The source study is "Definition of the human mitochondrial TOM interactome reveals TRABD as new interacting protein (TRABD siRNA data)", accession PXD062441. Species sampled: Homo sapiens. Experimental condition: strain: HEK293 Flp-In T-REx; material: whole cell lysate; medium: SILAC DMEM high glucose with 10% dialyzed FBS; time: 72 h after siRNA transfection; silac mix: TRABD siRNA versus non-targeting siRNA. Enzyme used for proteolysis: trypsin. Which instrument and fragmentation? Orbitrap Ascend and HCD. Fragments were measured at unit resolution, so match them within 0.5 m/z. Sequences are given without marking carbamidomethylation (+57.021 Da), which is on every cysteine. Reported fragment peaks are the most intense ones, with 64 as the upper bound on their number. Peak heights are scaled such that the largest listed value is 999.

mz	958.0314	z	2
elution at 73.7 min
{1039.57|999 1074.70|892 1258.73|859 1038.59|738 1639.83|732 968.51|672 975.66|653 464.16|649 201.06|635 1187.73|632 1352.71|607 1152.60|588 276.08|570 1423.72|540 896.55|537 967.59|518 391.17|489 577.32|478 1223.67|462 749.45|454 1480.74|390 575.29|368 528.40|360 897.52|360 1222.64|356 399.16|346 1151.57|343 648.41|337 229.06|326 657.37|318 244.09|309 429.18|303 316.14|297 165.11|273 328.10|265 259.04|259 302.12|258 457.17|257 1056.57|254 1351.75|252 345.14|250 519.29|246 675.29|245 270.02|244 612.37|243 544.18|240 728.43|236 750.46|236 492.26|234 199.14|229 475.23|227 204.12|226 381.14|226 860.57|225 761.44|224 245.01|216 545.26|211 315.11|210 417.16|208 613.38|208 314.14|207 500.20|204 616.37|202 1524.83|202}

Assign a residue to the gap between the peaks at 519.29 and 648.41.
They sit 129.12 apart, and that matches glutamate (E) (residue mass 129.04).

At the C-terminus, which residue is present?
Residue: lysine (K).

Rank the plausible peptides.
* DLADELALVDVIEDK[Label:13C(6)15N(2)]LK[Label:13C(6)15N(2)] - high, 99%

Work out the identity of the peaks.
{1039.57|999 [none] 1074.70|892 [y9] 1258.73|859 [y11] 1038.59|738 [none] 1639.83|732 [none] 968.51|672 [none] 975.66|653 [y8] 464.16|649 [none] 201.06|635 [a2] 1187.73|632 [y10] 1352.71|607 [none] 1152.60|588 [none] 276.08|570 [none] 1423.72|540 [none] 896.55|537 [none] 967.59|518 [none] 391.17|489 [none] 577.32|478 [none] 1223.67|462 [none] 749.45|454 [none] 1480.74|390 [none] 575.29|368 [none] 528.40|360 [none] 897.52|360 [none] 1222.64|356 [none] 399.16|346 [none] 1151.57|343 [none] 648.41|337 [y5] 229.06|326 [b2] 657.37|318 [b6] 244.09|309 [none] 429.18|303 [none] 316.14|297 [none] 165.11|273 [none] 328.10|265 [none] 259.04|259 [none] 302.12|258 [none] 457.17|257 [none] 1056.57|254 [y9-H2O] 1351.75|252 [none] 345.14|250 [none] 519.29|246 [y4] 675.29|245 [none] 270.02|244 [none] 612.37|243 [none] 544.18|240 [b5] 728.43|236 [b7] 750.46|236 [none] 492.26|234 [none] 199.14|229 [none] 475.23|227 [none] 204.12|226 [none] 381.14|226 [none] 860.57|225 [y7] 761.44|224 [y6] 245.01|216 [none] 545.26|211 [none] 315.11|210 [none] 417.16|208 [none] 613.38|208 [none] 314.14|207 [none] 500.20|204 [none] 616.37|202 [none] 1524.83|202 [none]}

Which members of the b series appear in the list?
b2, b5, b6 and b7.

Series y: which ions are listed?
y4, y5, y6, y7, y8, y9, y10 and y11.

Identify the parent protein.
L-lactate dehydrogenase A chain (LDHA, P00338), residues 43 to 59.

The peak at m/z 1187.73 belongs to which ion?
What appears at m/z 1187.73 is y10, namely the last 10 residues (LVDVIEDKLK), charge 1+.